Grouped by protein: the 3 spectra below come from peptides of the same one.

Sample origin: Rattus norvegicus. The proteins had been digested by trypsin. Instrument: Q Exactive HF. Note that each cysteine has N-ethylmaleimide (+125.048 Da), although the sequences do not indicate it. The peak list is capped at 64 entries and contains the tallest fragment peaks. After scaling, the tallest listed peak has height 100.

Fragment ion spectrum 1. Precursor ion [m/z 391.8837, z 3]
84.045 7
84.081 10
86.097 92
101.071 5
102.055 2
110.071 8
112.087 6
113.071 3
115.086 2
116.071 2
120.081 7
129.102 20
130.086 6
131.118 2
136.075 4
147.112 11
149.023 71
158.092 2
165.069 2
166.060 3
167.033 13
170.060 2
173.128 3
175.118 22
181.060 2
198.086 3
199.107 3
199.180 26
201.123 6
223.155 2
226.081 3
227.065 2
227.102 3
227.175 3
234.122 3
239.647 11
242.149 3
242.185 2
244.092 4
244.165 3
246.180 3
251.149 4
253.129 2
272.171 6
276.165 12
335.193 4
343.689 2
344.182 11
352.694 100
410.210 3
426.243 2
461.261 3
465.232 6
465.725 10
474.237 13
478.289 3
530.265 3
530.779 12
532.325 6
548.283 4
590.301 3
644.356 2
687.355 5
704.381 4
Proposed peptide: IIQDPEFRR
Est. probability: 0.99
What each peak is:
175.118 → y1+
478.289 → y3+
239.647 → y3++
704.381 → y5+
352.694 → y5++
410.210 → y6++
474.237 → y7++
530.779 → y8++
227.175 → b2+
158.092 → y1-NH3+
461.261 → y3-NH3+
590.301 → y4-NH3+
687.355 → y5-NH3+
343.689 → y5-H2O++
344.182 → y5-NH3++
465.232 → y7-H2O++
465.725 → y7-NH3++
199.180 → a2+
199.107 → int. PE-CO
227.102 → int. PE
242.149 → int. IQ
244.092 → int. QD
84.045 → Imm-E-H2O
86.097 → Imm-L/I
101.071 → Imm-Q
102.055 → Imm-E
112.087 → Imm-R-NH3
120.081 → Imm-F

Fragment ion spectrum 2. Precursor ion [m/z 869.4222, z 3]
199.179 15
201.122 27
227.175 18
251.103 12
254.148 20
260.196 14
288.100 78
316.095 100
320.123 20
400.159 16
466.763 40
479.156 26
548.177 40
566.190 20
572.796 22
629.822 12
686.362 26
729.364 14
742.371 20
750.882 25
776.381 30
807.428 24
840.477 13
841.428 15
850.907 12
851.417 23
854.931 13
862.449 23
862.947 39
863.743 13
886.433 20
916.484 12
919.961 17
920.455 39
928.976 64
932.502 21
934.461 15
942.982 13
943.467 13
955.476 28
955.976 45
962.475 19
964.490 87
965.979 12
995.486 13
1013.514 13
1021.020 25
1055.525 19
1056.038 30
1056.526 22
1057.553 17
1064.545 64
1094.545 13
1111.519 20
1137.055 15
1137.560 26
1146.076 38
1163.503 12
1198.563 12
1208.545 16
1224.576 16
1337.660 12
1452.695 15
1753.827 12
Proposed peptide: SCYSLADQLELNPDFSRPNRR
Est. probability: 0.99
What each peak is:
932.502 → y7+
466.763 → y7++
572.796 → y9++
629.822 → y10++
686.362 → y11++
750.882 → y12++
807.428 → y13++
928.976 → y15++
964.490 → y16++
1021.020 → y17++
1064.545 → y18++
1146.076 → y19++
316.095 → b2+
479.156 → b3+
566.190 → b4+
742.371 → y12-NH3++
862.449 → y14-H2O++
862.947 → y14-NH3++
919.961 → y15-H2O++
920.455 → y15-NH3++
955.476 → y16-H2O++
955.976 → y16-NH3++
1055.525 → y18-H2O++
1056.038 → y18-NH3++
1137.055 → y19-H2O++
1137.560 → y19-NH3++
548.177 → b4-H2O+
288.100 → a2+
863.743 → precursor-NH3+++
201.122 → int. SL
251.103 → int. YS

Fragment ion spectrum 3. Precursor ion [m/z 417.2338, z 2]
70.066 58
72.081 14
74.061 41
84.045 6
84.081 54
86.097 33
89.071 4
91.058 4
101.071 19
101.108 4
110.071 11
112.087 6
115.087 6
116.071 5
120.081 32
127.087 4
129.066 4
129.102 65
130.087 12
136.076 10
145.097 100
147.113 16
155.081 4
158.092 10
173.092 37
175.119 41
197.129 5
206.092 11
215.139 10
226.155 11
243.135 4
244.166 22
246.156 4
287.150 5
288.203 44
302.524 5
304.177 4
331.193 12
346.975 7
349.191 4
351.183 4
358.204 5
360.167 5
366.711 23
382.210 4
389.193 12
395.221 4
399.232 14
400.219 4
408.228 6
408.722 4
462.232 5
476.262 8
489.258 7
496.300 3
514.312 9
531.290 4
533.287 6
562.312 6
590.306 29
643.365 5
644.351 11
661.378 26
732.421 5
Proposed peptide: TAFRNPK
Est. probability: 0.99
What each peak is:
147.113 → y1+
244.166 → y2+
358.204 → y3+
514.312 → y4+
661.378 → y5+
331.193 → y5++
732.421 → y6+
366.711 → y6++
173.092 → b2+
476.262 → b4+
590.306 → b5+
129.102 → y1-H2O+
130.087 → y1-NH3+
226.155 → y2-H2O+
496.300 → y4-H2O+
644.351 → y5-NH3+
155.081 → b2-H2O+
74.061 → a1+
145.097 → a2+
562.312 → a5+
408.228 → precursor-H2O++
408.722 → precursor-NH3++
304.177 → int. FR
489.258 → int. AFRN
70.066 → Imm-P
84.081 → Imm-K-NH3
101.108 → Imm-K
112.087 → Imm-R-NH3
120.081 → Imm-F

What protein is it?
Glycogen debranching enzyme (Agl, A6HVA9).